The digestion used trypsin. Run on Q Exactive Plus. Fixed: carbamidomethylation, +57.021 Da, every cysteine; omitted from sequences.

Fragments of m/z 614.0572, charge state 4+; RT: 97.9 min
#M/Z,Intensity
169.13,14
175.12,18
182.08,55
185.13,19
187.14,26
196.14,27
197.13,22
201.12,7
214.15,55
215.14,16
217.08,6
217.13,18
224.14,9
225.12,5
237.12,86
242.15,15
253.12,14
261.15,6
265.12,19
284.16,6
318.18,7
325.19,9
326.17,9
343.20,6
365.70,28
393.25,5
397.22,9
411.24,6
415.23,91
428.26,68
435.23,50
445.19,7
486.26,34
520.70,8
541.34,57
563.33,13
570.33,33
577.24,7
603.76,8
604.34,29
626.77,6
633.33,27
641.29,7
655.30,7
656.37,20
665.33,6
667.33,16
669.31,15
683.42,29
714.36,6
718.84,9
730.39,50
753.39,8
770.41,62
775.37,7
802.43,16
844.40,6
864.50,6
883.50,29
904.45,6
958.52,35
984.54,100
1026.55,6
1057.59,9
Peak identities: 261.15 y_3 +GGK; 318.18 y_4 +G; 415.23 y_5 +P; 486.26 y_6 +A; 633.33 y_7 +F; 730.39 y_8 +P; 365.70 y_8 2+; 904.45 y_10 +SS; 185.13 b_2 +LA; 669.31 b_13 2+; 718.84 b_14 2+ +V; 603.76 b_12-H2O 2+
ID: LATDADGDGRHDLVISSPFAPGGGK, probability 0.90
Modified residues: none | Formula: C105H165N31O37 | Mass error: +0.6 ppm | Share of listed intensity explained: 21% | Bond coverage: 10 of 24 | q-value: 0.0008 | Precursor neutral mass: 2452.200 Da | Termini: one end was not made by the enzyme